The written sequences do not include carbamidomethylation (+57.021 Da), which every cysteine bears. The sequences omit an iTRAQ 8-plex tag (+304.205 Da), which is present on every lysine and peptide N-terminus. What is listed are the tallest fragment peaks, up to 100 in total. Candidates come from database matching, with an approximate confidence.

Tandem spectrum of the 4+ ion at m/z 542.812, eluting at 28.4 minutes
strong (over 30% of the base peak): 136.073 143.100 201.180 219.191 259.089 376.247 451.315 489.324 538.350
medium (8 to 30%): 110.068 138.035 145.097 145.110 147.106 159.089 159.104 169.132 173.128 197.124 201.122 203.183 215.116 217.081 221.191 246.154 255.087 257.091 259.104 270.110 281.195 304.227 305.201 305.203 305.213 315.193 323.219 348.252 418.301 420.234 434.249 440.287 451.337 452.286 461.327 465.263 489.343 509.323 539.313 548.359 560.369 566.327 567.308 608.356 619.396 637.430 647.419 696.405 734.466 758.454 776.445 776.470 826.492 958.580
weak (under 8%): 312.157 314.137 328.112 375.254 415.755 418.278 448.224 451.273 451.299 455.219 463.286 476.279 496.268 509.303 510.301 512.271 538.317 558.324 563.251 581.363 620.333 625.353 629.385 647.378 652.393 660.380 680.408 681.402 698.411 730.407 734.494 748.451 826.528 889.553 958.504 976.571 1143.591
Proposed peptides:
- AIASELSLEDTPVSK (prob. 99%)
Mods: only the fixed ones
Formula: C81[13C]14H162N22[15N]2O32
Bonds covered: 9 of 14
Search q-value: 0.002
Observed mass: 2167.219 Da
Residues the ladder does not order: S4-E5, L6-S7, L8-T11
Interpreted peaks:
305.213,tag ion
314.137,int. DTP
348.252,a1
376.247,b1
451.315,y1
489.343,b2
538.317,prec-18^4
538.350,y2
560.369,b3
619.396,y3-18
629.385,b4-18
637.430,y3
734.466,y4
748.451,a5
776.445,b5
976.571,b7

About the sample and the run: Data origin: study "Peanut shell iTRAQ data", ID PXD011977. Taxon: Arachis hypogaea. The sample: run type: fraction series; material: shell; extract: high-pH reversed-phase peptide fraction; itraq channels: mixed treatment conditions. Proteins were cut into peptides with trypsin. The measurements were made on TripleTOF 5600.